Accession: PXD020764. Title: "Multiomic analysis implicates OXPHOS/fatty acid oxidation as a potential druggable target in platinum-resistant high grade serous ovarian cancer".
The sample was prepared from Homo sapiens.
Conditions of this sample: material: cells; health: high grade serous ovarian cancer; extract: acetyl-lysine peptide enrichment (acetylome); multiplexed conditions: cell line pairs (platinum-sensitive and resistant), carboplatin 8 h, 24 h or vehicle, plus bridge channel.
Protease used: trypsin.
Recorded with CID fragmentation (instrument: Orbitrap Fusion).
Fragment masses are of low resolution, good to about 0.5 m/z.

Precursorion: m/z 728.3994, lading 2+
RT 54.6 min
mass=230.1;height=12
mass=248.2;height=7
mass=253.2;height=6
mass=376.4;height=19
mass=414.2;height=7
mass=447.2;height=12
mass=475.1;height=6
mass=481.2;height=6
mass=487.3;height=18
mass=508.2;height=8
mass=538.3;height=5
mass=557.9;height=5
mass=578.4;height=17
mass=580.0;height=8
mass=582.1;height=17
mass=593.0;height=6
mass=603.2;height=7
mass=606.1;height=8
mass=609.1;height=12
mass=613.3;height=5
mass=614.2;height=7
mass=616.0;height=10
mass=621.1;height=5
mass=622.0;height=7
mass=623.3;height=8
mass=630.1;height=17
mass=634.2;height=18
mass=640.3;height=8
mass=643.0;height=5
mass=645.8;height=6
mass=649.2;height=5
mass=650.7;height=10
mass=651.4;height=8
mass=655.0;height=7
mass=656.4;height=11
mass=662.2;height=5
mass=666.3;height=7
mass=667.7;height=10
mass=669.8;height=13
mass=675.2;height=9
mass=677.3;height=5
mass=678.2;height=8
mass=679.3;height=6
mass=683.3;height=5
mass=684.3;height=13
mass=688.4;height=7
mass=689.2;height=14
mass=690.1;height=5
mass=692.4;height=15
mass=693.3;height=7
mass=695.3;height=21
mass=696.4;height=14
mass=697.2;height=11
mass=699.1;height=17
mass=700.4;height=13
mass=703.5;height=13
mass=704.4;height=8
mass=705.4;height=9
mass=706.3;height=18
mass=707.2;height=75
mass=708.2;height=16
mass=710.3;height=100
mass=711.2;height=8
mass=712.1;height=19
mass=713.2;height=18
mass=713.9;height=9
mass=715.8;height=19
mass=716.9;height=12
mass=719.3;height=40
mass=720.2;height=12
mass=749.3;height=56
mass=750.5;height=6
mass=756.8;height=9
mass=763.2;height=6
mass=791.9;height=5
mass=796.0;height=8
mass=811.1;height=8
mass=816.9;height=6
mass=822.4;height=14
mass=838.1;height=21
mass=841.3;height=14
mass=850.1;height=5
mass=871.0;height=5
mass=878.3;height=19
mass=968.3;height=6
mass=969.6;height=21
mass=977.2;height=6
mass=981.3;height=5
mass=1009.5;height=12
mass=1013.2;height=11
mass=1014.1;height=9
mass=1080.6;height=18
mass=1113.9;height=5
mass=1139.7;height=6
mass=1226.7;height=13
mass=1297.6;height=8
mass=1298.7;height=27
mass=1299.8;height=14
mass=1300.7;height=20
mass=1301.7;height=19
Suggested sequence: [TMT6plex]-SK[Acetyl]FDEMAK[TMT6plex]
Conf.: 0.99
Matched intensity: 29%
Cleavages seen: 7 of 7
Neutral mass: 1454.784 Da
Order taken from the database: none
Explained peaks: {"376.4": "y1", "447.2": "y2", "487.3": "b2", "578.4": "y3", "634.2": "b3", "707.2": "y4", "708.2": "y4 iso1", "719.3": "p-18^2", "749.3": "b4", "750.5": "b4 iso1", "822.4": "y5", "878.3": "b5", "969.6": "y6", "1009.5": "b6", "1080.6": "b7", "1139.7": "y7"}